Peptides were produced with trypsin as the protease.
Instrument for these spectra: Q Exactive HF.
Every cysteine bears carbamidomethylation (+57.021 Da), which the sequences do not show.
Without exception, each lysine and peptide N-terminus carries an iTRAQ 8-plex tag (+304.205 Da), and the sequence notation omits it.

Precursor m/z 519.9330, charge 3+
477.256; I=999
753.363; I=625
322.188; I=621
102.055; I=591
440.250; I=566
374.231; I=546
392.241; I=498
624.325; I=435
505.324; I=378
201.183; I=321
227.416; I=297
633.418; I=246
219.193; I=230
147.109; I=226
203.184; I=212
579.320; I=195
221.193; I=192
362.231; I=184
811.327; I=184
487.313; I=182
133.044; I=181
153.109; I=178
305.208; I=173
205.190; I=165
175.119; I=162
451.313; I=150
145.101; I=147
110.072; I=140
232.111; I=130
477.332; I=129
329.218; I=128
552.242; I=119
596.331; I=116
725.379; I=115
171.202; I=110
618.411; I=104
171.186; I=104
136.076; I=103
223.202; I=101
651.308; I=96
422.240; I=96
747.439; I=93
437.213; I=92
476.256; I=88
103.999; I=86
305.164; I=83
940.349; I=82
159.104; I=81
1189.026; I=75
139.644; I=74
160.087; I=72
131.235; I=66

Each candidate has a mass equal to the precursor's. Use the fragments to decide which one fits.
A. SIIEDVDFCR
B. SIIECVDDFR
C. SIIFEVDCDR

B. Compare the matched b and y ions: 5 for A, 9 for B and 4 for C.

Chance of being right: 99%
Marked peaks:
immonium E	102.055
immonium C(cam)	133.044
y1	175.119
y2-NH3	305.164
y2	322.188
b1	392.241
y3	437.213
a2	477.332
b2-H2O	487.313
b2	505.324
y4	552.242
b3	618.411
y5	651.308
y6	811.327